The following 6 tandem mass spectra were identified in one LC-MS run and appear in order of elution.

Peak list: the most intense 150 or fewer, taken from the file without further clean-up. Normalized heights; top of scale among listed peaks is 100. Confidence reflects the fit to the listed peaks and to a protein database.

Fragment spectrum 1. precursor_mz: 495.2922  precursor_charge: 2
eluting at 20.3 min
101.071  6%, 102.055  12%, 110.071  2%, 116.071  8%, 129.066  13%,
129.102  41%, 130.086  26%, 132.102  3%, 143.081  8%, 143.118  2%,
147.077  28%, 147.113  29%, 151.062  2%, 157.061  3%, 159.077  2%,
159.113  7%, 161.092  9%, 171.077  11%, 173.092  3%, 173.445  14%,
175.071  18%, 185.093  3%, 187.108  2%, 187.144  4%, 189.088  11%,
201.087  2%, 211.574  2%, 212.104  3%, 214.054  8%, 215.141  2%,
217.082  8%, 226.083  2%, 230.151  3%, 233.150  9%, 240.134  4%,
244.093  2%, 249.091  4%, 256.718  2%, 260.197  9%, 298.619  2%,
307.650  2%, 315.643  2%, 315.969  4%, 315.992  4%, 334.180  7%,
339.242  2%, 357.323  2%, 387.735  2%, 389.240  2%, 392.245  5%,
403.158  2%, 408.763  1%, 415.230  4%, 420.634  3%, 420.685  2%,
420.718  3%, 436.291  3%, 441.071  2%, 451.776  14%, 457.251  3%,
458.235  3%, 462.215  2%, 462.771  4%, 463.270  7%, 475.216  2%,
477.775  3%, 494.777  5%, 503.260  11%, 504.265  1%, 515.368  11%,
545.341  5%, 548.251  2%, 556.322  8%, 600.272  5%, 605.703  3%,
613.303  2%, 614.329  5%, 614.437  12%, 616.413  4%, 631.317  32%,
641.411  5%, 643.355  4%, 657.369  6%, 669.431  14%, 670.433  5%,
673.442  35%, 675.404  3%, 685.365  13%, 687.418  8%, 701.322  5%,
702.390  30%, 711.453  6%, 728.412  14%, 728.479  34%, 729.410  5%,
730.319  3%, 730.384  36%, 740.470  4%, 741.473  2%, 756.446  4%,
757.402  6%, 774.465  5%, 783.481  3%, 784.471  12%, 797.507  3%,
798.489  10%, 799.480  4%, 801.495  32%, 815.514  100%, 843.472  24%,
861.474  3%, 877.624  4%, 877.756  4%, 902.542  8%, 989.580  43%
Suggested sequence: SSSNVRVIK [99%]
Labelled peaks: 129.102 -> y1-H2O | 130.086 -> y1-NH3 | 147.077 -> a2 | 147.113 -> y1 | 157.061 -> b2-H2O | 175.071 -> b2 | 244.093 -> b3-H2O | 260.197 -> y2 | 307.650 -> b6-NH3++ | 451.776 -> y8++ | 457.251 -> internal SNVR | 475.216 -> b5 | 515.368 -> y4 | 613.303 -> b6-H2O | 614.437 -> y5 | 631.317 -> b6 | 702.390 -> a7 | 711.453 -> y6-NH3 | 728.479 -> y6 | 730.384 -> b7 | 797.507 -> y7-H2O | 798.489 -> y7-NH3 | 815.514 -> y7 | 843.472 -> b8 | 902.542 -> y8 | 989.580 -> p

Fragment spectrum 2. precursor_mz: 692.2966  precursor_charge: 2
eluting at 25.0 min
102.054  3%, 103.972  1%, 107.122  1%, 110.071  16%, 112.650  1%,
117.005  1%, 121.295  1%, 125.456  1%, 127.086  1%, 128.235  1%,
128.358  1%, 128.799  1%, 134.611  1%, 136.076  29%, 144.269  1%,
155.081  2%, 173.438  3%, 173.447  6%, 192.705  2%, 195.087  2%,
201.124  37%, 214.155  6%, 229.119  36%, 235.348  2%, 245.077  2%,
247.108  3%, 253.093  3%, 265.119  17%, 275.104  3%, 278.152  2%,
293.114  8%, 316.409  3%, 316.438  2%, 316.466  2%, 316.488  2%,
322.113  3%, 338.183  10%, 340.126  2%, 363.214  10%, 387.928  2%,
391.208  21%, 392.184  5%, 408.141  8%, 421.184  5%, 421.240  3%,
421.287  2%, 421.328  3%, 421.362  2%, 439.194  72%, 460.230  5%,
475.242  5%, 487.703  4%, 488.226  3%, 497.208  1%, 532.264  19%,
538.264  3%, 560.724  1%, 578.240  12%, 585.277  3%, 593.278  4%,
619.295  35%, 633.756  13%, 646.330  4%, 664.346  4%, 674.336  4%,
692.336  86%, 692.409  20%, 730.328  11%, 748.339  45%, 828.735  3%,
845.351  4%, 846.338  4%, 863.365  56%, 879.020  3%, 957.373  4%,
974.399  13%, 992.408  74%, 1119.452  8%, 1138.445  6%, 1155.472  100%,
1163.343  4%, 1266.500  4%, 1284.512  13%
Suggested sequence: VEYEDESGHRY [99%]
Labelled peaks: 102.054 -> immonium E | 110.071 -> immonium H | 136.076 -> immonium Y | 195.087 -> internal GH | 201.124 -> a2 | 229.119 -> b2 | 245.077 -> internal ED | 265.119 -> internal EY-CO | 275.104 -> internal EY-H2O | 293.114 -> internal EY | 338.183 -> y2 | 392.184 -> b3 | 408.141 -> internal YED | 475.242 -> y3 | 487.703 -> y8-H2O++ | 532.264 -> y4 | 578.240 -> y9++ | 619.295 -> y5 | 633.756 -> y10-H2O++ | 730.328 -> y6-H2O | 748.339 -> y6 | 845.351 -> y7-H2O | 846.338 -> y7-NH3 | 863.365 -> y7 | 974.399 -> y8-H2O | 992.408 -> y8 | 1138.445 -> y9-NH3 | 1155.472 -> y9 | 1266.500 -> y10-H2O | 1284.512 -> y10

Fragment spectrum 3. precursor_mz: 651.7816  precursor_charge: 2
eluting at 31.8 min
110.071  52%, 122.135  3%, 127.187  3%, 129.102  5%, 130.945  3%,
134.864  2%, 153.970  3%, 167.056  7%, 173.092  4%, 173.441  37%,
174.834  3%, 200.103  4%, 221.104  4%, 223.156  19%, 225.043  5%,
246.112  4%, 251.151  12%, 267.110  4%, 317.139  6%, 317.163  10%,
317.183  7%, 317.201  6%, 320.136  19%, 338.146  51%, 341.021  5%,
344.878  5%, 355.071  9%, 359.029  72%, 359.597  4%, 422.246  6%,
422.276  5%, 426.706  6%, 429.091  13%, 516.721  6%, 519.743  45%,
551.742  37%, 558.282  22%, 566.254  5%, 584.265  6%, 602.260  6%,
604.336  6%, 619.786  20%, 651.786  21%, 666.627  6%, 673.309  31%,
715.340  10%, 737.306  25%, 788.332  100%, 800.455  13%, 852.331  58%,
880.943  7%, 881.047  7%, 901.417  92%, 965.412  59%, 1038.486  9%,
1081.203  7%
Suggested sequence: AEHLDDM[Oxidation]NRW [90%]
Labelled peaks: 110.071 -> immonium H | 173.092 -> a2 | 320.136 -> b3-H2O | 338.146 -> b3 | 519.743 -> y8-CH4SO++ | 551.742 -> y8++ | 558.282 -> y4-CH4SO | 566.254 -> b5 | 619.786 -> p-CH4SO++ | 673.309 -> y5-CH4SO | 737.306 -> y5 | 788.332 -> y6-CH4SO | 852.331 -> y6 | 901.417 -> y7-CH4SO | 965.412 -> y7

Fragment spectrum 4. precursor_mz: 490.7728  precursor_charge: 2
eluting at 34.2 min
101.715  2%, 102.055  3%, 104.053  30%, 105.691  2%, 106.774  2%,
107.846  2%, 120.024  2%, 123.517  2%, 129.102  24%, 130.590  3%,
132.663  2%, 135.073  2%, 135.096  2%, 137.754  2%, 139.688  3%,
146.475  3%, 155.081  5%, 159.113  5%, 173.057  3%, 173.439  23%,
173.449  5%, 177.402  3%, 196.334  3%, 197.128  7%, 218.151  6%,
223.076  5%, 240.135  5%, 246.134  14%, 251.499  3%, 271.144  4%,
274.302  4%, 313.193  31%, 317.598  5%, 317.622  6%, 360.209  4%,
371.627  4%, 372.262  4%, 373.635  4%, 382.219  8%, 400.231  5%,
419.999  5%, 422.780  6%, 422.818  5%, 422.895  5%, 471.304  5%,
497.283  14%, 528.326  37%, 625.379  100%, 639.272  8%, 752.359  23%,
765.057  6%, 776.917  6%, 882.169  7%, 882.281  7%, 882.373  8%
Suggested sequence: [Gln->pyro-Glu]-QIMPGARPK [85%]
Labelled peaks: 104.053 -> immonium M | 129.102 -> y1-H2O | 155.081 -> internal PG | 197.128 -> a2 | 313.193 -> y6++ | 382.219 -> internal PGAR | 471.304 -> y4 | 528.326 -> y5 | 625.379 -> y6

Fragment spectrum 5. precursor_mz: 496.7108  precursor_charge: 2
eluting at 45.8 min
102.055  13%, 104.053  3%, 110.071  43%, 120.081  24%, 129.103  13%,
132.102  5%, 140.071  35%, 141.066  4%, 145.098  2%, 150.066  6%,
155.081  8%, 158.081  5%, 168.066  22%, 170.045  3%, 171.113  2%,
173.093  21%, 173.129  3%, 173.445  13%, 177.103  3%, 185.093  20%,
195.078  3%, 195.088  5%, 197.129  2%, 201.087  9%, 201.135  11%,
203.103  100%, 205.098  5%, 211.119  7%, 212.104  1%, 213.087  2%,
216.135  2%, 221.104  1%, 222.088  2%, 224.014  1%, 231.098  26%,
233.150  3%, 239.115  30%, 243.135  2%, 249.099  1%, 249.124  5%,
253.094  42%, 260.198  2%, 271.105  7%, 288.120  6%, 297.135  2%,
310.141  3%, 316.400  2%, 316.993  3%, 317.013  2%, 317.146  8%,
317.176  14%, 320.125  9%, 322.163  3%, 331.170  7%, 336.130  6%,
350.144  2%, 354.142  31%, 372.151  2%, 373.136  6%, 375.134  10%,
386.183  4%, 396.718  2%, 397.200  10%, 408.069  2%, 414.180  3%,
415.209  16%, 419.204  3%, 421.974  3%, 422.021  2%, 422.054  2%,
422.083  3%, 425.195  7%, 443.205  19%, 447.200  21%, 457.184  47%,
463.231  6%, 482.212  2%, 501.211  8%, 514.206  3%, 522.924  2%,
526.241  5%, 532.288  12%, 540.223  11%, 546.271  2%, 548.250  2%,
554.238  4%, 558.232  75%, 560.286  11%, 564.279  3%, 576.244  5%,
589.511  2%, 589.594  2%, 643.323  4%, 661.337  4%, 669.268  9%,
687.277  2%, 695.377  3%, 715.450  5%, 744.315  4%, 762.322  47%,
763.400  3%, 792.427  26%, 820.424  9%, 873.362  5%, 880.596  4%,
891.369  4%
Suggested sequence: TEGFTHDW [99%]
Labelled peaks: 102.055 -> immonium E | 110.071 -> immonium H | 120.081 -> immonium F | 203.103 -> a2 | 205.098 -> y1 | 213.087 -> b2-H2O | 231.098 -> b2 | 288.120 -> b3 | 320.125 -> y2 | 336.130 -> internal THD-H2O | 354.142 -> internal THD | 386.183 -> internal FTH | 443.205 -> internal GFTH | 457.184 -> y3 | 501.211 -> internal FTHD | 540.223 -> y4-H2O | 558.232 -> y4 | 744.315 -> y6-H2O | 762.322 -> y6 | 873.362 -> y7-H2O | 891.369 -> y7

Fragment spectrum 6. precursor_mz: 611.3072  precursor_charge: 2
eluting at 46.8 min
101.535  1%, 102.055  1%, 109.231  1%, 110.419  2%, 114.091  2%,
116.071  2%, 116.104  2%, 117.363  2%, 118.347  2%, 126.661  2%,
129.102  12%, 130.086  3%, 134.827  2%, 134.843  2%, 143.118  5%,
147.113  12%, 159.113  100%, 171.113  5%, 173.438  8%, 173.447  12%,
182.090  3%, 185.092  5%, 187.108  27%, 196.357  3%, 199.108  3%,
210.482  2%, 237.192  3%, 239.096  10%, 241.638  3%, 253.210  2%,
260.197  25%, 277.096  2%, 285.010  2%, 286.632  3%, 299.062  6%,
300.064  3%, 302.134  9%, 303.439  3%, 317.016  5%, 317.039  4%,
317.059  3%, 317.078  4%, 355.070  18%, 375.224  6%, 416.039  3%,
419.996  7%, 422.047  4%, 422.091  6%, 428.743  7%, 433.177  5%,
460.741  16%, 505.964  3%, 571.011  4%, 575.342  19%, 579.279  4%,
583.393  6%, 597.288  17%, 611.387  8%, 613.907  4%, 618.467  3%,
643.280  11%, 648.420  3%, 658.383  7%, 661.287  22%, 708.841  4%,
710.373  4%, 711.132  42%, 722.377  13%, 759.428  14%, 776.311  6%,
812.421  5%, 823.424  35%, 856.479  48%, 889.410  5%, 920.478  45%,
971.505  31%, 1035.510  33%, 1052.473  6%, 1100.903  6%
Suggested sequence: SVDPTM[Oxidation]SIDLK [99%]
Labelled peaks: 129.102 -> y1-H2O | 130.086 -> y1-NH3 | 147.113 -> y1 | 159.113 -> a2 | 171.113 -> internal PT-CO | 187.108 -> b2 | 199.108 -> internal PT | 260.197 -> y2 | 302.134 -> b3 | 375.224 -> y3 | 428.743 -> y8-CH4SO++ | 433.177 -> internal PTM[Oxidation]S | 460.741 -> y8++ | 575.342 -> y5 | 658.383 -> y6-CH4SO | 661.287 -> internal PTM[Oxidation]SID | 722.377 -> y6 | 759.428 -> y7-CH4SO | 823.424 -> y7 | 856.479 -> y8-CH4SO | 920.478 -> y8 | 971.505 -> y9-CH4SO | 1035.510 -> y9

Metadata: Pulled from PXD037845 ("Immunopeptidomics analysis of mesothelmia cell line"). Sampled organism(s): Homo sapiens. Undigested sample; no protease applied. The data come from Orbitrap Fusion.